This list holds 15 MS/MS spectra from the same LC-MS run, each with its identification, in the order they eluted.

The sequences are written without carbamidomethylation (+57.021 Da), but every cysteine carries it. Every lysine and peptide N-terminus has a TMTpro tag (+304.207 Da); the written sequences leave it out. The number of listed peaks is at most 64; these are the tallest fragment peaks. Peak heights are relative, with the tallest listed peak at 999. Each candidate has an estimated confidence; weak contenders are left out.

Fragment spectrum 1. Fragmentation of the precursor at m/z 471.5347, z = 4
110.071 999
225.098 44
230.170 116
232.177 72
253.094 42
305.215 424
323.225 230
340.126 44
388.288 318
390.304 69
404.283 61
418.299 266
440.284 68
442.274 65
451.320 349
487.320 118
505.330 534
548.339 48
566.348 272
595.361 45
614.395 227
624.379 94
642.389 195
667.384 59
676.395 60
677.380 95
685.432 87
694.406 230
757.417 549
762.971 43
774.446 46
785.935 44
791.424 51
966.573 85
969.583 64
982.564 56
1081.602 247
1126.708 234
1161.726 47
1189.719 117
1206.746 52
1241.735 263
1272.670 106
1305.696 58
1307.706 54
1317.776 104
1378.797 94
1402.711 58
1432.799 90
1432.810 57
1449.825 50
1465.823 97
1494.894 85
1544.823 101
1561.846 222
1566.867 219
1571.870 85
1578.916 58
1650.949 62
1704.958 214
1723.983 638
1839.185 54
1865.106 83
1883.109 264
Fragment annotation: 451.320 is y(1) +K, 566.348 is y(2) +D, 694.406 is y(3) +Q, 1126.708 is y(4) +K, 1241.735 is y(5) +D, 1378.797 is y(6) +H, 1465.823 is y(7) +S, 418.299 is b(1) +I, 505.330 is b(2) +S, 642.389 is b(3) +H, 757.417 is b(4) +D, 1189.719 is b(5) +K, 595.361 is b(5)++, 1317.776 is b(6) +Q, 1432.799 is b(7) +D, 548.339 is y(2)-H2O, 676.395 is y(3)-H2O, 677.380 is y(3)-NH3, 487.320 is b(2)-H2O, 624.379 is b(3)-H2O, 390.304 is a(1), 614.395 is a(3), 1161.726 is a(5), 1883.109 is prec, 225.098 is internal SH, 253.094 is internal HD, 340.126 is internal SHD, 791.424 is internal DKQD, 110.071 is H immonium, 305.215 is tag ion
Proposed peptides:
* ISHDKQDK | confident, 99%
Modifications: only the fixed ones
Residues the ladder does not order: none

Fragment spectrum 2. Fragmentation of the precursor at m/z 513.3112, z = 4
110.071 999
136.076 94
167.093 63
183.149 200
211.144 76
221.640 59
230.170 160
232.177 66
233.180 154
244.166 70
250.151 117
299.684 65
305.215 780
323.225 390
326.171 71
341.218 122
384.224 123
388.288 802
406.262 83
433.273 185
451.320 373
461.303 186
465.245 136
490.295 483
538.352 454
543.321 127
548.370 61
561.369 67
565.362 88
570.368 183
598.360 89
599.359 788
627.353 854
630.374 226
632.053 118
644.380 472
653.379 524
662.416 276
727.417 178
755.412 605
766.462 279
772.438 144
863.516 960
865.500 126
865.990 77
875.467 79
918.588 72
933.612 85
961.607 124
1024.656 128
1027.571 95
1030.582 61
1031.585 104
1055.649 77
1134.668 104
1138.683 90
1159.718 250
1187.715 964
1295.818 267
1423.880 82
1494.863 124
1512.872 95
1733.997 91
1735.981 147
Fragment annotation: 451.320 is y(1) +K, 538.352 is y(2) +S, 653.379 is y(3) +D, 766.462 is y(4) +L, 863.516 is y(5) +P, 1295.818 is y(6) +K, 1423.880 is y(7) +Q, 433.273 is b(1) +Q, 490.295 is b(2) +G, 627.353 is b(3) +H, 755.412 is b(4) +Q, 1187.715 is b(5) +K, 1512.872 is b(8) +PLD, 1494.863 is b(8)-H2O, 599.359 is a(3), 727.417 is a(4), 1159.718 is a(5), 183.149 is internal PL-CO, 211.144 is internal PL, 326.171 is internal PLD, 561.369 is internal QK, 110.071 is H immonium, 305.215 is tag ion
Proposed peptides:
* QGHQKPLDSK | confident, 99%
Modifications: only the fixed ones
Residues the ladder does not order: none

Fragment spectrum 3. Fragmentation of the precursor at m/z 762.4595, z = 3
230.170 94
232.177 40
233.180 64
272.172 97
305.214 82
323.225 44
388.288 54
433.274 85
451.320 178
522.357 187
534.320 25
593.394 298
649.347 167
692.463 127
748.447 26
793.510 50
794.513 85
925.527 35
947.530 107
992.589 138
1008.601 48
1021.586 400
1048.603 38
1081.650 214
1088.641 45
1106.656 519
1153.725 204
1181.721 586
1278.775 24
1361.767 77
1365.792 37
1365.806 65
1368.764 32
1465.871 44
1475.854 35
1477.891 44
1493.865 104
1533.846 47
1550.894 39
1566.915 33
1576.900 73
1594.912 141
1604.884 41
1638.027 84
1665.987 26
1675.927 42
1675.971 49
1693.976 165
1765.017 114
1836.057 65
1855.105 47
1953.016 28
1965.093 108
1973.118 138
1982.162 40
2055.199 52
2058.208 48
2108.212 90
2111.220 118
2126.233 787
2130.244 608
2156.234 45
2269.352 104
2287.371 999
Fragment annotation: 451.320 is y(1) +K, 522.357 is y(2) +A, 593.394 is y(3) +A, 692.463 is y(4) +V, 793.510 is y(5) +T, 1008.601 is y(7) +SQ, 433.274 is b(1) +Q, 534.320 is b(2) +T, 649.347 is b(3) +D, 1081.650 is b(4) +K, 1836.057 is y(12)-NH3, 305.214 is tag ion
Proposed peptides:
* QTDKVPSQTVAAK | confident, 99%
Modifications: only the fixed ones
Residues the ladder does not order: V5-P6, S7-Q8

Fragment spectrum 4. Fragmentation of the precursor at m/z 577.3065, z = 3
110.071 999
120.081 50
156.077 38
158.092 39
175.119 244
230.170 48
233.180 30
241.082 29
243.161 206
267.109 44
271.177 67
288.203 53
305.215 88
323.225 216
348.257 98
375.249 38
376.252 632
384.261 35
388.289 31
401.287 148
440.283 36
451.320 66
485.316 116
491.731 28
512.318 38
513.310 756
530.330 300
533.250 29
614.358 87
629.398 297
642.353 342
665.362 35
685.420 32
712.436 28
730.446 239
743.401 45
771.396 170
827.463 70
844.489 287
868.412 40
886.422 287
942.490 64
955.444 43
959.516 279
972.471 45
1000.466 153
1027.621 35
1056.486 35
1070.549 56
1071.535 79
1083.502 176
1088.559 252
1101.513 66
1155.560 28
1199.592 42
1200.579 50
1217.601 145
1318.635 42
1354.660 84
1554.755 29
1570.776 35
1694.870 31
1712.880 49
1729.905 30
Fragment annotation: 175.119 is y(1) +R, 288.203 is y(2) +L, 401.287 is y(3) +L, 530.330 is y(4) +E, 629.398 is y(5) +V, 730.446 is y(6) +T, 844.489 is y(7) +N, 959.516 is y(8) +D, 1088.559 is y(9) +E, 1217.601 is y(10) +E, 1354.660 is y(11) +H, 376.252 is b(1) +A, 513.310 is b(2) +H, 642.353 is b(3) +E, 771.396 is b(4) +E, 886.422 is b(5) +D, 1000.466 is b(6) +N, 1101.513 is b(7) +T, 1200.579 is b(8) +V, 158.092 is y(1)-NH3, 271.177 is y(2)-NH3, 384.261 is y(3)-NH3, 512.318 is y(4)-H2O, 712.436 is y(6)-H2O, 827.463 is y(7)-NH3, 942.490 is y(8)-NH3, 1070.549 is y(9)-H2O, 1071.535 is y(9)-NH3, 1199.592 is y(10)-H2O, 868.412 is b(5)-H2O, 491.731 is b(6)-H2O++, 1083.502 is b(7)-H2O, 348.257 is a(1), 485.316 is a(2), 614.358 is a(3), 743.401 is a(4), 972.471 is a(6), 1729.905 is prec, 267.109 is internal HE, 110.071 is H immonium, 305.215 is tag ion
Proposed peptides:
* AHEEDNTVELLR | confident, 99%
Modifications: only the fixed ones
Residues the ladder does not order: none

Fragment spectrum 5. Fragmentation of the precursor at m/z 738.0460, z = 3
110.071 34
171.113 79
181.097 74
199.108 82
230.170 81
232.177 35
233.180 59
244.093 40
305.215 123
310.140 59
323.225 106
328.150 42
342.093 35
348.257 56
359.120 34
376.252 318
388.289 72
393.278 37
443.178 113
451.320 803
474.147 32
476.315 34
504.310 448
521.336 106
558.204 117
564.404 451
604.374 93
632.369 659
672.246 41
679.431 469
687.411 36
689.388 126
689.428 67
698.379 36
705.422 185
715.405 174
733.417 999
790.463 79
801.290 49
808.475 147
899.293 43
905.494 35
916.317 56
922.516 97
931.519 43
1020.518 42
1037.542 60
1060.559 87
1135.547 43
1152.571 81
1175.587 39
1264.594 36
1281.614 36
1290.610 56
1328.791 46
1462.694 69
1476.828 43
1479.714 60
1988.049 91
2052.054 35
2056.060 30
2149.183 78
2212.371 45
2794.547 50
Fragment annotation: 451.320 is y(1) +K, 564.404 is y(2) +L, 679.431 is y(3) +D, 808.475 is y(4) +E, 922.516 is y(5) +N, 1037.542 is y(6) +D, 1152.571 is y(7) +D, 1281.614 is y(8) +E, 1479.714 is y(10) +PT, 376.252 is b(1) +A, 504.310 is b(2) +Q, 632.369 is b(3) +Q, 733.417 is b(4) +T, 931.519 is b(6) +PT, 1060.559 is b(7) +E, 1175.587 is b(8) +D, 1290.610 is b(9) +D, 790.463 is y(4)-H2O, 905.494 is y(5)-NH3, 1020.518 is y(6)-NH3, 1135.547 is y(7)-NH3, 1264.594 is y(8)-NH3, 1462.694 is y(10)-NH3, 715.405 is b(4)-H2O, 348.257 is a(1), 476.315 is a(2), 604.374 is a(3), 705.422 is a(4), 171.113 is internal TP-CO, 181.097 is internal TP-H2O, 199.108 is internal TP, 244.093 is internal NE, 310.140 is internal PTE-H2O, 328.150 is internal PTE, 359.120 is internal DNE, 443.178 is internal PTED, 474.147 is internal EDDN, 558.204 is internal PTEDD, 672.246 is internal PTEDDN, 305.215 is tag ion
Proposed peptides:
* AQQTPTEDDNEDLK | confident, 99%
Modifications: only the fixed ones
Residues the ladder does not order: P5-T6

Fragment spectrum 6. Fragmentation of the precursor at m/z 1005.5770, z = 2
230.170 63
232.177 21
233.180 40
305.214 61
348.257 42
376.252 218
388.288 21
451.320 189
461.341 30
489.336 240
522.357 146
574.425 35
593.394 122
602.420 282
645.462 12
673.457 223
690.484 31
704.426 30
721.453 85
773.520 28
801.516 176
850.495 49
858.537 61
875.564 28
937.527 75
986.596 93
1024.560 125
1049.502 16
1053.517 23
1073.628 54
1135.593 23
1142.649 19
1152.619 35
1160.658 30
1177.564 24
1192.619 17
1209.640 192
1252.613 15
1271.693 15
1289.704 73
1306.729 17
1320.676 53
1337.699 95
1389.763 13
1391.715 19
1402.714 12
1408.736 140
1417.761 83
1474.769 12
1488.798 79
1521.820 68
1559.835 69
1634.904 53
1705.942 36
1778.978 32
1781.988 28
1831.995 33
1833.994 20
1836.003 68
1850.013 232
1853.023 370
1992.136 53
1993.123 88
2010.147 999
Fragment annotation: 451.320 is y(1) +K, 522.357 is y(2) +A, 593.394 is y(3) +A, 721.453 is y(4) +Q, 850.495 is y(5) +E, 937.527 is y(6) +S, 1024.560 is y(7) +S, 1152.619 is y(8) +Q, 1209.640 is y(9) +G, 1337.699 is y(10) +Q, 1408.736 is y(11) +A, 1521.820 is y(12) +L, 1634.904 is y(13) +L, 376.252 is b(1) +A, 489.336 is b(2) +L, 602.420 is b(3) +L, 673.457 is b(4) +A, 801.516 is b(5) +Q, 858.537 is b(6) +G, 986.596 is b(7) +Q, 1073.628 is b(8) +S, 1160.658 is b(9) +S, 1289.704 is b(10) +E, 1417.761 is b(11) +Q, 1488.798 is b(12) +A, 1559.835 is b(13) +A, 704.426 is y(4)-NH3, 1135.593 is y(8)-NH3, 1192.619 is y(9)-NH3, 1320.676 is y(10)-NH3, 1391.715 is y(11)-NH3, 1142.649 is b(9)-H2O, 1271.693 is b(10)-H2O, 348.257 is a(1), 461.341 is a(2), 574.425 is a(3), 645.462 is a(4), 773.520 is a(5), 1389.763 is a(11), 2010.147 is prec, 305.214 is tag ion
Proposed peptides:
* ALLAQGQSSEQAAK | confident, 99%
Modifications: only the fixed ones
Residues the ladder does not order: none

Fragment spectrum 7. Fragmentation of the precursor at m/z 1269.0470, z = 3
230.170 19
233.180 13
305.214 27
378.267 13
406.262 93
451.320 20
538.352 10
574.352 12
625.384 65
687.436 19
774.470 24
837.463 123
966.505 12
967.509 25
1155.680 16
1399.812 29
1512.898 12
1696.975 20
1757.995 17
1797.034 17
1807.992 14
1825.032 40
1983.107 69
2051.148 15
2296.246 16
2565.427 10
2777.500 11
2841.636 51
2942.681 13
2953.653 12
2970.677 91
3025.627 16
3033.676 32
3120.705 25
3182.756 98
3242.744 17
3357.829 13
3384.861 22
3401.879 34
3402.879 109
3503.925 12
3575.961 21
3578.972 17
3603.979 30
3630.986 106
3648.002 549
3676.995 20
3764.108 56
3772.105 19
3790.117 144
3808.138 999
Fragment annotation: 451.320 is y(1) +K, 538.352 is y(2) +S, 625.384 is y(3) +S, 837.463 is y(5) +PD, 966.505 is y(6) +E, 406.262 is b(1) +T, 574.352 is b(3) +PA, 687.436 is b(4) +L, 774.470 is b(5) +S, 1155.680 is b(8) +PQR, 378.267 is a(1), 305.214 is tag ion
Proposed peptides:
* TPALSPQRPLTTQQPQSGTLKEPDSSK | fairly confident, 90%
Modifications: only the fixed ones
Residues the ladder does not order: P2-A3, P6-R8, P9-K21, P23-D24

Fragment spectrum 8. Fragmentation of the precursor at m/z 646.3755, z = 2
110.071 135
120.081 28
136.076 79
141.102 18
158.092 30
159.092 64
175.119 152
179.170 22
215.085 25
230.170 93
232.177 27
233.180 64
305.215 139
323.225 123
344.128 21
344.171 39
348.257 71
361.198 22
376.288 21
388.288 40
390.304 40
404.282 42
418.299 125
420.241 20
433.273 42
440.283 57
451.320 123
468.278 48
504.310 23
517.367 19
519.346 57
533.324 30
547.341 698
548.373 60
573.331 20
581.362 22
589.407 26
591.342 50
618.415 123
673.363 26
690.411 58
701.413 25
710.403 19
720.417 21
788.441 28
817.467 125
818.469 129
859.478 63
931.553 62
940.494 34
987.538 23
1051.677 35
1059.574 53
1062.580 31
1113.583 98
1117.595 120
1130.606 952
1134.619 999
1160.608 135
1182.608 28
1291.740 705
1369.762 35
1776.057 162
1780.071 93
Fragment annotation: 175.119 is y(1) +R, 361.198 is y(2) +W, 701.413 is y(5) +VQL, 788.441 is y(6) +S, 859.478 is y(7) +A, 433.273 is b(1) +Q, 504.310 is b(2) +A, 591.342 is b(3) +S, 690.411 is b(4) +V, 818.469 is b(5) +Q, 931.553 is b(6) +L, 158.092 is y(1)-NH3, 344.171 is y(2)-NH3, 573.331 is b(3)-H2O, 1291.740 is prec, 159.092 is W immonium, 305.215 is tag ion
Proposed peptides:
* QASVQLWR | fairly confident, 90%
Modifications: only the fixed ones
Residues the ladder does not order: none

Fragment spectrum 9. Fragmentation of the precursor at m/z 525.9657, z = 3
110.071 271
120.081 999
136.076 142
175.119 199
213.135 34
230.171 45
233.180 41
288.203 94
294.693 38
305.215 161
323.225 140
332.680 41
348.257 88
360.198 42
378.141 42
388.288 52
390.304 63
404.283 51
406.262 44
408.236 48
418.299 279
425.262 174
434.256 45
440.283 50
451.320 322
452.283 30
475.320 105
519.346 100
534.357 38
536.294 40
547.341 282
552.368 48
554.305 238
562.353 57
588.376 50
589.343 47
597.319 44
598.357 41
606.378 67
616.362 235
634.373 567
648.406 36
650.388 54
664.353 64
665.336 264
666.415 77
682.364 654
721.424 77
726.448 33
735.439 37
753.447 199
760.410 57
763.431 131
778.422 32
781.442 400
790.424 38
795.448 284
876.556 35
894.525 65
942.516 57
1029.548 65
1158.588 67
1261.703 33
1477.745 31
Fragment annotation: 175.119 is y(1) +R, 288.203 is y(2) +L, 425.262 is y(3) +H, 213.135 is y(3)++, 554.305 is y(4) +E, 682.364 is y(5) +Q, 795.448 is y(6) +I, 942.516 is y(7) +F, 1029.548 is y(8) +S, 1158.588 is y(9) +E, 418.299 is b(1) +L, 547.341 is b(2) +E, 634.373 is b(3) +S, 781.442 is b(4) +F, 894.525 is b(5) +I, 408.236 is y(3)-NH3, 536.294 is y(4)-H2O, 664.353 is y(5)-H2O, 665.336 is y(5)-NH3, 332.680 is y(5)-H2O++, 778.422 is y(6)-NH3, 616.362 is b(3)-H2O, 763.431 is b(4)-H2O, 390.304 is a(1), 519.346 is a(2), 606.378 is a(3), 753.447 is a(4), 110.071 is H immonium, 120.081 is F immonium, 305.215 is tag ion
Proposed peptides:
* LESFIQEHLR | confident, 99%
Modifications: only the fixed ones
Residues the ladder does not order: none

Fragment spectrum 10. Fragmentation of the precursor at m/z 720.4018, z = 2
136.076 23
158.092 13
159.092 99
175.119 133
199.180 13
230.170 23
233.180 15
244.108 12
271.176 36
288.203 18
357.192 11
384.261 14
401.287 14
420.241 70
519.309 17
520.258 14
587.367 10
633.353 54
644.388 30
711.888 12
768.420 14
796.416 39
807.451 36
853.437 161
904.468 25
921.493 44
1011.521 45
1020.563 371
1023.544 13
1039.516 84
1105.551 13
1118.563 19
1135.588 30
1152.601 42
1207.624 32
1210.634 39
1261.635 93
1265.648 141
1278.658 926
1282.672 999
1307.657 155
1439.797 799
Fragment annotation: 175.119 is y(1) +R, 288.203 is y(2) +I, 401.287 is y(3) +L, 587.367 is y(4) +W, 644.388 is y(5) +G, 807.451 is y(6) +Y, 921.493 is y(7) +N, 1020.563 is y(8) +V, 420.241 is b(1) +D, 519.309 is b(2) +V, 633.353 is b(3) +N, 796.416 is b(4) +Y, 853.437 is b(5) +G, 1039.516 is b(6) +W, 1152.601 is b(7) +L, 158.092 is y(1)-NH3, 271.176 is y(2)-NH3, 384.261 is y(3)-NH3, 904.468 is y(7)-NH3, 768.420 is a(4), 1011.521 is a(6), 711.888 is prec-NH3++, 1439.797 is prec, 357.192 is internal GWL, 520.258 is internal YGWL, 136.076 is Y immonium, 159.092 is W immonium
Proposed peptides:
* DVNYGWLIR | confident, 99%
Modifications: only the fixed ones
Residues the ladder does not order: none

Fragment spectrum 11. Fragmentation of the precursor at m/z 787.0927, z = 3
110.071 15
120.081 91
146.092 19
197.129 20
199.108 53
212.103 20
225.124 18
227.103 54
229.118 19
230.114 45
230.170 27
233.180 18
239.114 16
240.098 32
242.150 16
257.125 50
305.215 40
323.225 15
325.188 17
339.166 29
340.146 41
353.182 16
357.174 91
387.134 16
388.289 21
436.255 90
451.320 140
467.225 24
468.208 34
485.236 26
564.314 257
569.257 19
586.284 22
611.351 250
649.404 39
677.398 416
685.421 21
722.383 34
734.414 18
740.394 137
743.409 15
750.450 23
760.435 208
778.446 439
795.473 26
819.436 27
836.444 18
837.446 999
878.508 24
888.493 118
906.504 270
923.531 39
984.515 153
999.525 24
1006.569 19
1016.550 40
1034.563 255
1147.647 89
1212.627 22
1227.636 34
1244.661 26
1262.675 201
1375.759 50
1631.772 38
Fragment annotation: 451.320 is y(1) +K, 611.351 is y(2) +C, 740.394 is y(3) +E, 837.446 is y(4) +P, 984.515 is y(5) +F, 1212.627 is y(7) +DL, 436.255 is b(1) +M, 564.314 is b(2) +Q, 677.398 is b(3) +L, 778.446 is b(4) +T, 906.504 is b(5) +Q, 1034.563 is b(6) +Q, 1147.647 is b(7) +L, 1262.675 is b(8) +D, 1375.759 is b(9) +L, 722.383 is y(3)-H2O, 819.436 is y(4)-H2O, 760.435 is b(4)-H2O, 888.493 is b(5)-H2O, 1016.550 is b(6)-H2O, 1244.661 is b(8)-H2O, 649.404 is a(3), 750.450 is a(4), 878.508 is a(5), 1006.569 is a(6), 199.108 is internal PE-CO, 212.103 is internal TQ-H2O, 227.103 is internal PE, 229.118 is internal LD, 230.114 is internal TQ, 242.150 is internal QL, 257.125 is internal QQ, 357.174 is internal QLD, 387.134 is internal PEC, 485.236 is internal QQLD, 120.081 is F immonium, 305.215 is tag ion
Proposed peptides:
* MQLTQQLDLFPECK | confident, 99%
Modifications: only the fixed ones
Residues the ladder does not order: none

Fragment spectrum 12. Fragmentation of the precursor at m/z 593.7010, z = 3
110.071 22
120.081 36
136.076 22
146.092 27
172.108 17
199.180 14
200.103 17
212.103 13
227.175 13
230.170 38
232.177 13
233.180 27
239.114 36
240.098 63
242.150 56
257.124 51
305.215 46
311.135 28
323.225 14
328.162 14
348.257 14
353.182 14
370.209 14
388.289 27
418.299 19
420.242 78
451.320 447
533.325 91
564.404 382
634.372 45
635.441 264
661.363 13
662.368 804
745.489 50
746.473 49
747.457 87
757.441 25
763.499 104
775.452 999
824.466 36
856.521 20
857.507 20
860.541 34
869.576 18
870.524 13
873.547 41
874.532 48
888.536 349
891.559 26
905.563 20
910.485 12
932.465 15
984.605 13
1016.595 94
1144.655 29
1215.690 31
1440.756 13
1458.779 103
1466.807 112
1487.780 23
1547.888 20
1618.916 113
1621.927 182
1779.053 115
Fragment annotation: 451.320 is y(1) +K, 564.404 is y(2) +L, 635.441 is y(3) +A, 763.499 is y(4) +Q, 891.559 is y(5) +Q, 420.242 is b(1) +D, 533.325 is b(2) +L, 662.368 is b(3) +E, 775.452 is b(4) +L, 888.536 is b(5) +L, 1016.595 is b(6) +Q, 1144.655 is b(7) +Q, 1215.690 is b(8) +A, 745.489 is y(4)-H2O, 746.473 is y(4)-NH3, 874.532 is y(5)-NH3, 757.441 is b(4)-H2O, 870.524 is b(5)-H2O, 634.372 is a(3), 747.457 is a(4), 860.541 is a(5), 172.108 is internal QA-CO, 199.180 is internal LL-CO, 200.103 is internal QA, 227.175 is internal LL, 242.150 is internal LQ, 257.124 is internal QQ, 328.162 is internal QQA, 370.209 is internal LQQ, 305.215 is tag ion
Proposed peptides:
* DLELLQQALK | confident, 99%
Modifications: only the fixed ones
Residues the ladder does not order: none

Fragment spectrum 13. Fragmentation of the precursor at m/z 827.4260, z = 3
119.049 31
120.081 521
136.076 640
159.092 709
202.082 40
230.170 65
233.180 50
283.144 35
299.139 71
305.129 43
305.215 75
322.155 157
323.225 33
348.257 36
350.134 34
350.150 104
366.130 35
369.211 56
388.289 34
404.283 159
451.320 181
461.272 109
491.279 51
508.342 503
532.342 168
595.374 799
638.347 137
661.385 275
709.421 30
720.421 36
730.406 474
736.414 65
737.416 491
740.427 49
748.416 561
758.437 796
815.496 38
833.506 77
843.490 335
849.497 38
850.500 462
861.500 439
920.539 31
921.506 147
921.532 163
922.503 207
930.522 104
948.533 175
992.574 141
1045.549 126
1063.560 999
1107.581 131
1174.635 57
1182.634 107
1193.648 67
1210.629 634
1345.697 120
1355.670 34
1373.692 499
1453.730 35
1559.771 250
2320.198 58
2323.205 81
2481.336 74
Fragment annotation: 451.320 is y(1) +K, 508.342 is y(2) +G, 595.374 is y(3) +S, 758.437 is y(4) +Y, 921.506 is y(5) +Y, 1107.581 is y(6) +W, 404.283 is b(1) +V, 532.342 is b(2) +Q, 661.385 is b(3) +E, 748.416 is b(4) +S, 861.500 is b(5) +I, 948.533 is b(6) +S, 1063.560 is b(7) +D, 1210.629 is b(8) +F, 1373.692 is b(9) +Y, 1559.771 is b(10) +W, 740.427 is y(4)-H2O, 730.406 is b(4)-H2O, 843.490 is b(5)-H2O, 930.522 is b(6)-H2O, 1045.549 is b(7)-H2O, 1355.670 is b(9)-H2O, 720.421 is a(4), 833.506 is a(5), 920.539 is a(6), 1182.634 is a(8), 1345.697 is a(9), 322.155 is internal YW-CO, 350.134 is internal SDF, 350.150 is internal YW, 120.081 is F immonium, 136.076 is Y immonium, 159.092 is W immonium, 305.215 is tag ion
Proposed peptides:
* VQESISDFYWYYSGK | confident, 99%
Modifications: only the fixed ones
Residues the ladder does not order: none

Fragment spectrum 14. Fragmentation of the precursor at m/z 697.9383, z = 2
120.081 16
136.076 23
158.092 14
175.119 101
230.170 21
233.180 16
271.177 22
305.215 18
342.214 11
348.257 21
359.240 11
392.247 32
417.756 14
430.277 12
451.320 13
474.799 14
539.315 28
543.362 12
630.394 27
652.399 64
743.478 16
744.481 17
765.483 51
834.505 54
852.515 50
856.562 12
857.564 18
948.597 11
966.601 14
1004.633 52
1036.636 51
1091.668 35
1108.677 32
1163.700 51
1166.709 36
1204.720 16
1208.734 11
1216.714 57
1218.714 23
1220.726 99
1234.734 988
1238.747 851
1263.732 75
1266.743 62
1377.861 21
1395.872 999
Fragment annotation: 175.119 is y(1) +R, 359.240 is y(3) +AL, 430.277 is y(4) +A, 543.362 is y(5) +L, 630.394 is y(6) +S, 743.478 is y(7) +L, 856.562 is y(8) +L, 392.247 is b(1) +S, 539.315 is b(2) +F, 652.399 is b(3) +L, 765.483 is b(4) +L, 852.515 is b(5) +S, 1036.636 is b(7) +LA, 158.092 is y(1)-NH3, 271.177 is y(2)-NH3, 342.214 is y(3)-NH3, 834.505 is b(5)-H2O, 120.081 is F immonium, 305.215 is tag ion
Proposed peptides:
* SFLLSLAALR | fairly confident, 90%
Modifications: only the fixed ones
Residues the ladder does not order: A8-L9

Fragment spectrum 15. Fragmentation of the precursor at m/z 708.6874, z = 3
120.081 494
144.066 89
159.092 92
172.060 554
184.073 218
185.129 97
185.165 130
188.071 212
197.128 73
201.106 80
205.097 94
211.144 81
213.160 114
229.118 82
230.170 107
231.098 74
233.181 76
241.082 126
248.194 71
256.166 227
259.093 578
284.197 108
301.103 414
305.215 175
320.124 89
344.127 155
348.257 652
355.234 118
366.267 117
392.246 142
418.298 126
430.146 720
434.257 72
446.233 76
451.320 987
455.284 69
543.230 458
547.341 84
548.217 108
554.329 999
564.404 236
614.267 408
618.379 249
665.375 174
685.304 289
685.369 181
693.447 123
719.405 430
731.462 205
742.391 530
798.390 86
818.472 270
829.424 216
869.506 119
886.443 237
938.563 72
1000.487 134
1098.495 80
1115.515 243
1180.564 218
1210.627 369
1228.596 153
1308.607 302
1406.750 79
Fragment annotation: 205.097 is y(1) +W, 320.124 is y(2) +D, 548.217 is y(4) +PM, 418.298 is b(1) +L, 719.405 is b(3) +WD, 818.472 is b(4) +V, 1180.564 is b(7) +SCD, 159.092 is W immonium, 305.215 is tag ion
Proposed peptides:
* LWDVSCDLLGLPMDW | fairly confident, 90%
Modifications: only the fixed ones
Residues the ladder does not order: W2-D3, S5-D7, L8-L11, P12-M13

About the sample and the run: The origin of the sample is Rattus norvegicus. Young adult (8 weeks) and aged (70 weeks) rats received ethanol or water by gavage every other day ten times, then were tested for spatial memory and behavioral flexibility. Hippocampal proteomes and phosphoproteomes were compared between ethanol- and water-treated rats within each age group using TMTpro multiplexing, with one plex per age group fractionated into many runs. Conditions of this sample: material: hippocampus; time: aged (70 weeks old at start); tmt mix: ethanol gavage and water gavage rats; fraction: 8. Proteins were cut into peptides with trypsin. Acquired on Q Exactive HF.